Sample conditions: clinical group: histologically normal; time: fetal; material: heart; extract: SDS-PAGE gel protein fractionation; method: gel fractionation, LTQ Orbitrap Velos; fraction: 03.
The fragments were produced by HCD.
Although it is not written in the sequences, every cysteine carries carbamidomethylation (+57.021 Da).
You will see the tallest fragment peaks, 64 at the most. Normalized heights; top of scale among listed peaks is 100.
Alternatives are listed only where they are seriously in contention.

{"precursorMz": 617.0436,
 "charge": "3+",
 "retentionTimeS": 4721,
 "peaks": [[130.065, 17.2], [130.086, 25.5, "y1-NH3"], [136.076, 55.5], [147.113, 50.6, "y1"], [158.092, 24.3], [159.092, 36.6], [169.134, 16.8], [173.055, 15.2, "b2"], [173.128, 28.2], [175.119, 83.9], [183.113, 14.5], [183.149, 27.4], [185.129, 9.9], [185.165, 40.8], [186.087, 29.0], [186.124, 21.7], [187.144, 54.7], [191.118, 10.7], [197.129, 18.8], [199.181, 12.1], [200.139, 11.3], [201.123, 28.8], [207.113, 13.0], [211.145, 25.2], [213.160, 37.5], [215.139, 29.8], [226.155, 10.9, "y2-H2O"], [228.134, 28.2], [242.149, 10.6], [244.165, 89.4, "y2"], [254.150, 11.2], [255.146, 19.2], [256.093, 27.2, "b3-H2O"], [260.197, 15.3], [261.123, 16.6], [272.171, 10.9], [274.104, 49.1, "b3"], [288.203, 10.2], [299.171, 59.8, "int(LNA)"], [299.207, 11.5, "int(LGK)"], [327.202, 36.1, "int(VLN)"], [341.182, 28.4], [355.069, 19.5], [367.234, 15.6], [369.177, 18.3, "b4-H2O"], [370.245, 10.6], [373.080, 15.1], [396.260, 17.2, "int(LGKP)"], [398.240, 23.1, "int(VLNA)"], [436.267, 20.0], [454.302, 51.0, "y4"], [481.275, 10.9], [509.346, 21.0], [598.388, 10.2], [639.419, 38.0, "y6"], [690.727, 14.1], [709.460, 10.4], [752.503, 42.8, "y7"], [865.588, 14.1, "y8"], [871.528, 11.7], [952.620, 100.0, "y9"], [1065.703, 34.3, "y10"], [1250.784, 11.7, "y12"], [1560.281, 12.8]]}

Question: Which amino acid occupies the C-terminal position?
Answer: K (lysine).

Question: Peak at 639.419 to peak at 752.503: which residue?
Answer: Gap 113.084: leucine or isoleucine (L/I), residue mass 113.084.

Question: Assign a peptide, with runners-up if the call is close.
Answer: GDTIVLNAISILGKPLPK (prob. 0.99)

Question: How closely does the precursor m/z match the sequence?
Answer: A theoretical m/z of 617.0434 puts the error at +0.3 ppm.